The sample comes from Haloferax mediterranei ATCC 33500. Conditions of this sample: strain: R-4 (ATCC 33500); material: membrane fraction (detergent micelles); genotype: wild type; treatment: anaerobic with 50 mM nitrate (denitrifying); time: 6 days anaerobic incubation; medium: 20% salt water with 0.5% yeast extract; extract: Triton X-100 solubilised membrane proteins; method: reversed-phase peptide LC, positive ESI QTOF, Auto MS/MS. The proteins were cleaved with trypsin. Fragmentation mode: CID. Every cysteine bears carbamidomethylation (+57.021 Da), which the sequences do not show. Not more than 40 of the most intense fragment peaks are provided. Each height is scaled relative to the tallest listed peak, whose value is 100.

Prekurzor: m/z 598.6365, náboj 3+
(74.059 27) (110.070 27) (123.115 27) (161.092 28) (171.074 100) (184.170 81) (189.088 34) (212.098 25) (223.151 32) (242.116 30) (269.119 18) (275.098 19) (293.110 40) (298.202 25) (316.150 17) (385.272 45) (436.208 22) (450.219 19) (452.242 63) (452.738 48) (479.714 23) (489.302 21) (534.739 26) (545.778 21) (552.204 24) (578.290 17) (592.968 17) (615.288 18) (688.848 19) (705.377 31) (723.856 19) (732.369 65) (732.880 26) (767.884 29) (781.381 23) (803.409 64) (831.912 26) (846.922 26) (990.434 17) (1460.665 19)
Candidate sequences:
#1 TSAASDRAETVSEVSVGK (confidence 99%)
Modified residues: none
Molecular formula: C72H124N22O31
Monoisotopic mass: 1792.8803 Da
Mass error: +4.1 ppm
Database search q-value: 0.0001
Source protein: Poly(3-hydroxyalkanoate) polymerase subunit PhaC (phaC, I3R9Z4)
Location: 25-42
Taxon: Haloferax mediterranei
Measured neutral mass: 1792.888 Da
Labelled peaks: {"y1^2": 74.059, "y5": 489.302, "y7": 705.377, "y13^2": 688.848, "y14^2": 732.369, "y15^2": 767.884, "y16^2": 803.409, "y17^2": 846.922, "b2": 189.088, "b10": 990.434, "y14-17^2": 723.856, "b2-18": 171.074, "b3-18": 242.116, "a2": 161.092, "precursor-17^3": 592.968, "int(VSE)": 316.150}